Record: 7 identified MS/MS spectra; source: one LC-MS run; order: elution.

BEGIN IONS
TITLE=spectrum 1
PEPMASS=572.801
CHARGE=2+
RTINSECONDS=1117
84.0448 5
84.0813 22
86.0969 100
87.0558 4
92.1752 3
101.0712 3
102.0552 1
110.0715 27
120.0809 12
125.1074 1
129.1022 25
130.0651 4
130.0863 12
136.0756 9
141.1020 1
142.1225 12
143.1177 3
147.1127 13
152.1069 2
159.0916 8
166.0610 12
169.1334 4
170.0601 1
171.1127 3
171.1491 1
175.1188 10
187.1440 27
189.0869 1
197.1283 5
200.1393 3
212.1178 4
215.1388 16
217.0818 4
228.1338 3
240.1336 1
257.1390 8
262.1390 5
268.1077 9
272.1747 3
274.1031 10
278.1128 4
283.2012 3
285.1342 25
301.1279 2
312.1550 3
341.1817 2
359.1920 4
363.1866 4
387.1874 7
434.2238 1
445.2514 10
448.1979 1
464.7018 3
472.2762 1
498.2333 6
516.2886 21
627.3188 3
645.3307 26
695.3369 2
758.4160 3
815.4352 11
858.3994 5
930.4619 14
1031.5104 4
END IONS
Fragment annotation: 175.1188 is y1 +R, 445.2514 is y5, 516.2886 is y6 +A, 645.3307 is y7 +E, 758.4160 is y8 +L, 815.4352 is y9 +G, 930.4619 is y10 +D, 1031.5104 is y11 +T, 215.1388 is b2 +IT, 387.1874 is b4 +DG, 627.3188 is y7-H2O, 197.1283 is b2-H2O, 312.1550 is b3-H2O, 187.1440 is a2, 359.1920 is a4, 143.1177 is int. GL-CO, 171.1127 is int. GL, 189.0869 is int. TD-CO, 217.0818 is int. TD, 274.1031 is int. TDG, 84.0448 is immonium E-H2O, 86.0969 is immonium L/I, 102.0552 is immonium E
Proposed peptide: ITDGLEAGGGVR 99%
Modified residues: none
Organism: Aliivibrio salmonicida
Probable second peptide in the scan: FHYNFATDK, 2+, precursor 571.77. Ions: 147.1127 is y1, 262.1390 is y2, 285.1342 is b2, 363.1866 is y3, 434.2238 is y4, 448.1979 is b3, 695.3369 is y6, 858.3994 is y7

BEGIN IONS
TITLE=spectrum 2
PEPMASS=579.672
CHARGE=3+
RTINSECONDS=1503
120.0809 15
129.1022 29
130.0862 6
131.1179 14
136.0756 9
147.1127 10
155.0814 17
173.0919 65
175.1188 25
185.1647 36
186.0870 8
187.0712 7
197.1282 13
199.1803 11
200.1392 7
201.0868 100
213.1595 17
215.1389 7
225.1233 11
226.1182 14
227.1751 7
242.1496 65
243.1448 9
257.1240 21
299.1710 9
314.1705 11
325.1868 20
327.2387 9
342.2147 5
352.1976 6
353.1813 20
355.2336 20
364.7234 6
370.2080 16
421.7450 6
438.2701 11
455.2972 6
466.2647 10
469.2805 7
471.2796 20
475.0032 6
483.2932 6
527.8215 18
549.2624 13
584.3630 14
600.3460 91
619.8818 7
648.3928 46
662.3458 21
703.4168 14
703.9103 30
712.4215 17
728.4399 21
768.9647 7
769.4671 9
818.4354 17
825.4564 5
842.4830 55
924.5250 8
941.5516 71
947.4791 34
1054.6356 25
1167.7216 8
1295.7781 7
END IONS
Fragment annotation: 175.1188 is y1 +R, 600.3460 is y5, 728.4399 is y6 +K, 364.7234 is y6^2+, 842.4830 is y7 +N, 421.7450 is y7^2+, 941.5516 is y8 +V, 471.2796 is y8^2+, 1054.6356 is y9 +I, 527.8215 is y9^2+, 1167.7216 is y10 +L, 584.3630 is y10^2+, 619.8818 is y11^2+ +A, 1295.7781 is y12 +G, 648.3928 is y12^2+, 712.4215 is y13^2+ +Q, 768.9647 is y14^2+ +I, 201.0868 is b2 +AE, 314.1705 is b3 +I, 243.1448 is y4-H2O^2+, 825.4564 is y7-NH3, 924.5250 is y8-NH3, 703.4168 is y13-H2O^2+, 703.9103 is y13-NH3^2+, 173.0919 is a2, 185.1647 is int. IV-CO, 186.0870 is int. QG, 199.1803 is int. LI-CO, 213.1595 is int. IV, 226.1182 is int. PQ, 227.1751 is int. LI, 242.1496 is int. IQ, 257.1240 is int. QGA, 299.1710 is int. IQG, 342.2147 is int. VNK, 355.2336 is int. GALI, 370.2080 is int. IQGA, 455.2972 is int. IVNK, 769.4671 is y14^2+ M+1
Proposed peptide: AEIQGALIVNKPQSLR 99%
Modified residues: none
Organism: Aliivibrio salmonicida

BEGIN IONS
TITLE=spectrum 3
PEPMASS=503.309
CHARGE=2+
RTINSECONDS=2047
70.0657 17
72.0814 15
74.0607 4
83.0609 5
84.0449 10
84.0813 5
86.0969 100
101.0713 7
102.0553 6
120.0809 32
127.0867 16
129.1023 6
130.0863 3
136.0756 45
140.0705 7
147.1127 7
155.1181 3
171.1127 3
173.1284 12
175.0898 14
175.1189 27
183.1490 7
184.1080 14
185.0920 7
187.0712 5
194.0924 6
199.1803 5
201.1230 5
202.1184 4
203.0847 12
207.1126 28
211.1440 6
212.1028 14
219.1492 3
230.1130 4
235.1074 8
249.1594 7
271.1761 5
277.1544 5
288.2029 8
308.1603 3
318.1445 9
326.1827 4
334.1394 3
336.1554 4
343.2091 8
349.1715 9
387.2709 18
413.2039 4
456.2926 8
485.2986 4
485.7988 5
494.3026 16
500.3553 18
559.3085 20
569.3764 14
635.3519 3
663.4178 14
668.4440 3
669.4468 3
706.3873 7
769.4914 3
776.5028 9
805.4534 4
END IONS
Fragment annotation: 175.1189 is y1 +R, 288.2029 is y2 +I, 387.2709 is y3 +V, 500.3553 is y4 +L, 663.4178 is y5 +Y, 776.5028 is y6 +L, 230.1130 is b2 +QT, 271.1761 is y2-NH3, 212.1028 is b2-H2O, 101.0713 is a1, 202.1184 is a2, 494.3026 is prec-H2O^2+, 249.1594 is int. LY-CO, 277.1544 is int. LY, 72.0814 is immonium V, 74.0607 is immonium T, 84.0449 is immonium Q-NH3, 86.0969 is immonium L/I, 136.0756 is immonium Y
Proposed peptide: QTLYLVIR 99%
Modified residues: none
Organism: Aliivibrio salmonicida

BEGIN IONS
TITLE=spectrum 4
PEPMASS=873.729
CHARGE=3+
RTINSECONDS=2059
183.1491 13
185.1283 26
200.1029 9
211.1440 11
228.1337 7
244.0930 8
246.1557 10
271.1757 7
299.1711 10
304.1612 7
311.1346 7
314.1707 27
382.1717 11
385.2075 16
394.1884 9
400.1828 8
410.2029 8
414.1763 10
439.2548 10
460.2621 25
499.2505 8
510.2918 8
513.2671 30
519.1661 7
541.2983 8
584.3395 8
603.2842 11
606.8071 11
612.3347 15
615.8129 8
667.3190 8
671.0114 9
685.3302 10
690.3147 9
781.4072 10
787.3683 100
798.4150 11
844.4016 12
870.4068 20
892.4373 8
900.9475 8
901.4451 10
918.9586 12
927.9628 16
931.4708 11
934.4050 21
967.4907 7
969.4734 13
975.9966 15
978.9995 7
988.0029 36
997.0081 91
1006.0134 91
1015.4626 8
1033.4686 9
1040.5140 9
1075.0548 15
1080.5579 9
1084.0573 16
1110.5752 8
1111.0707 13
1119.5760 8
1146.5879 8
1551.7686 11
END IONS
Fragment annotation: 246.1557 is y2 +AR, 603.2842 is y6, 690.3147 is y7 +S, 787.3683 is y8 +P, 394.1884 is y8^2+, 934.4050 is y9 +M[Oxidation], 1033.4686 is y10 +V, 414.1763 is b3 +FEH, 685.3302 is b6 +LSA, 798.4150 is b7 +I, 1015.4626 is b9 +C[Carbamidomethyl]G, 870.4068 is y9-CH4SO, 969.4734 is y10-CH4SO, 1040.5140 is y11-CH4SO, 667.3190 is b6-H2O, 519.1661 is int. C[Carbamidomethyl]GWD
Proposed peptide: FEHLSAIC[Carbamidomethyl]GWDQAAVM[Oxidation]PSGGNEAR 90%
Modified residues: carbamidomethylation on C8 and oxidation on M16
Organism: Aliivibrio salmonicida

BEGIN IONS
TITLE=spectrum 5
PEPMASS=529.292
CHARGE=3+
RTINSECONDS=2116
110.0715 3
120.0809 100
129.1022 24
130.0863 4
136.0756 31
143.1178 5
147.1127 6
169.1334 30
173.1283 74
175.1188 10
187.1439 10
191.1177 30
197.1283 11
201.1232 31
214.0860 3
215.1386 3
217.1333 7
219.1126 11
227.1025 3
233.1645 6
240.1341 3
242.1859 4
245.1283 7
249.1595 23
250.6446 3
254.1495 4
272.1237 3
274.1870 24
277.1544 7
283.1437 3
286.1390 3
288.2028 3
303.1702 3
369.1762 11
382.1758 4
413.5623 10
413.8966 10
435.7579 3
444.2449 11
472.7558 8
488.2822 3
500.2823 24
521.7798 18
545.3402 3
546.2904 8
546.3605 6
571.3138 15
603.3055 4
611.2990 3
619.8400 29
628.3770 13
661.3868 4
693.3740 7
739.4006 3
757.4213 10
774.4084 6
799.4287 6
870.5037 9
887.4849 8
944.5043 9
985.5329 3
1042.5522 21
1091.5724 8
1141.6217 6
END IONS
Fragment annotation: 175.1188 is y1 +R, 274.1870 is y2 +V, 500.2823 is y4 +PE, 250.6446 is y4^2+, 628.3770 is y5 +K, 757.4213 is y6 +E, 870.5037 is y7 +L, 435.7579 is y7^2+, 985.5329 is y8 +D, 1042.5522 is y9 +G, 521.7798 is y9^2+, 1141.6217 is y10 +V, 571.3138 is y10^2+, 619.8400 is y11^2+ +P, 413.5623 is y11^3+, 693.3740 is y12^2+ +F, 201.1232 is b2 +SL, 173.1283 is a2, 169.1334 is int. PV-CO, 197.1283 is int. PV, 217.1333 is int. FP-CO, 227.1025 is int. PE, 245.1283 is int. FP, 254.1495 is int. PVG, 272.1237 is int. VGD, 286.1390 is int. GDL, 369.1762 is int. PVGD, 611.2990 is int. PVGDLE, 120.0809 is immonium F, 413.8966 is y11^3+ M+1
Proposed peptide: SLFPVGDLEKPEVR 99%
Modified residues: none
Organism: Aliivibrio salmonicida
Probable second peptide in the scan: AFYIFGPEDGTLKK, 3+, precursor 529.28. Ions: 147.1127 is y1, 219.1126 is b2, 382.1758 is b3, 546.3605 is y5, 661.3868 is y6, 887.4849 is y8, 944.5043 is y9, 1091.5724 is y10

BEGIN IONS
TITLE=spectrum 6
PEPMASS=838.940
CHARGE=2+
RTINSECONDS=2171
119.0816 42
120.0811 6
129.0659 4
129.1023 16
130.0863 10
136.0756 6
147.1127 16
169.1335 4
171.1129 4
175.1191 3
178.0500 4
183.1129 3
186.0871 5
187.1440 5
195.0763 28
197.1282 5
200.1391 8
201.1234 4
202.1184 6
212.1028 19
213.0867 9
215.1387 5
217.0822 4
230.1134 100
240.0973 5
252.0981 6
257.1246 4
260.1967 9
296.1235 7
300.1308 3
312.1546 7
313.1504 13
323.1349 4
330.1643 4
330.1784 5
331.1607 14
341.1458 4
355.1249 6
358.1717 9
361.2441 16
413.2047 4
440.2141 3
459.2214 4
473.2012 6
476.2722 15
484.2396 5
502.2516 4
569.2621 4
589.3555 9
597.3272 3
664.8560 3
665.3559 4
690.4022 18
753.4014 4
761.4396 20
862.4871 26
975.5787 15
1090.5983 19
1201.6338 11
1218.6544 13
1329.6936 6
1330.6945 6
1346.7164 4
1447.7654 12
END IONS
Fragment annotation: 147.1127 is y1 +K, 260.1967 is y2 +L, 361.2441 is y3 +T, 476.2722 is y4 +D, 589.3555 is y5 +L, 690.4022 is y6 +T, 761.4396 is y7 +A, 862.4871 is y8 +T, 975.5787 is y9 +L, 1090.5983 is y10 +D, 1218.6544 is y11 +Q, 1346.7164 is y12 +Q, 1447.7654 is y13 +T, 230.1134 is b2 +TQ, 331.1607 is b3 +T, 459.2214 is b4 +Q, 129.1023 is y1-H2O, 130.0863 is y1-NH3, 1201.6338 is y11-NH3, 1329.6936 is y12-NH3, 664.8560 is y12-H2O^2+, 212.1028 is b2-H2O, 213.0867 is b2-NH3, 313.1504 is b3-H2O, 569.2621 is b5-H2O, 202.1184 is a2, 187.1440 is int. LT-CO, 197.1282 is int. LT-H2O, 215.1387 is int. LT, 217.0822 is int. DT, 257.1246 is int. QQ, 312.1546 is int. DLT-H2O, 330.1643 is int. DLT, 358.1717 is int. QTQ, 473.2012 is int. TQQD, 665.3559 is y12-H2O^2+ M+1, 1330.6945 is y12-NH3 M+1
Proposed peptide: TQTQQDLTATLDTLK 99%
Modified residues: none
Organism: Aliivibrio salmonicida

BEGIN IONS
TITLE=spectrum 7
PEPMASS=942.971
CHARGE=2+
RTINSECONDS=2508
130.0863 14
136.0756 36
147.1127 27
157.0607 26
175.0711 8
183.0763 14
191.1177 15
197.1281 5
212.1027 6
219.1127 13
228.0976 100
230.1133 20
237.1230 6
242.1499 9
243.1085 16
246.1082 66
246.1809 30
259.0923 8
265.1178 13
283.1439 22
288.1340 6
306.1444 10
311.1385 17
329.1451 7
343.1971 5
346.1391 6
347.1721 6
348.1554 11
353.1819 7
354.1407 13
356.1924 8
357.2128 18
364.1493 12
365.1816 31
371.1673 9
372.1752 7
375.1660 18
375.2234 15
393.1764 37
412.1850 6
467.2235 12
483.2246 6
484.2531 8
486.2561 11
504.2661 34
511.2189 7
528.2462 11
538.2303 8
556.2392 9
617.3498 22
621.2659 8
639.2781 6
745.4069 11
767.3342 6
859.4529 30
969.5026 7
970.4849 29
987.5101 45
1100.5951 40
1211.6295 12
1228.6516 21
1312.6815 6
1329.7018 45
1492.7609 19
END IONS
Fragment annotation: 147.1127 is y1 +K, 246.1809 is y2 +V, 375.2234 is y3 +E, 504.2661 is y4 +E, 617.3498 is y5 +I, 745.4069 is y6 +Q, 859.4529 is y7 +N, 987.5101 is y8 +Q, 1100.5951 is y9 +I, 1228.6516 is y10 +Q, 1329.7018 is y11 +T, 1492.7609 is y12 +Y, 175.0711 is b2 +SS, 246.1082 is b3 +A, 393.1764 is b4 +F, 556.2392 is b5 +Y, 130.0863 is y1-NH3, 357.2128 is y3-H2O, 486.2561 is y4-H2O, 969.5026 is y8-H2O, 970.4849 is y8-NH3, 1211.6295 is y10-NH3, 1312.6815 is y11-NH3, 157.0607 is b2-H2O, 228.0976 is b3-H2O, 375.1660 is b4-H2O, 538.2303 is b5-H2O, 639.2781 is b6-H2O, 767.3342 is b7-H2O, 365.1816 is a4, 528.2462 is a5, 191.1177 is int. AF-CO, 212.1027 is int. TQ-H2O, 219.1127 is int. AF, 230.1133 is int. TQ, 237.1230 is int. YT-CO, 242.1499 is int. QI, 243.1085 is int. QN, 259.0923 is int. EE, 265.1178 is int. YT, 283.1439 is int. FY-CO, 288.1340 is int. SAF-H2O, 306.1444 is int. SAF, 311.1385 is int. FY, 343.1971 is int. TQI, 356.1924 is int. IQN, 371.1673 is int. QNQ, 372.1752 is int. IEE, 412.1850 is int. FYT, 483.2246 is int. AFYT, 484.2531 is int. QIQN, 136.0756 is immonium Y
Proposed peptide: SSAFYTQIQNQIEEVK 99%
Modified residues: none
Organism: Aliivibrio salmonicida

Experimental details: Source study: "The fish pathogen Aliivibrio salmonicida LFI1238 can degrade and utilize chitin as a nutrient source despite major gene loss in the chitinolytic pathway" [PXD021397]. Sampled organism(s): Aliivibrio salmonicida LFI1238. Sample details: strain: LFI1238; medium: minimal medium with 1% beta-chitin as sole carbon source; time: mid-exponential phase. Enzyme: trypsin. How were the spectra acquired? On Q Exactive, using HCD.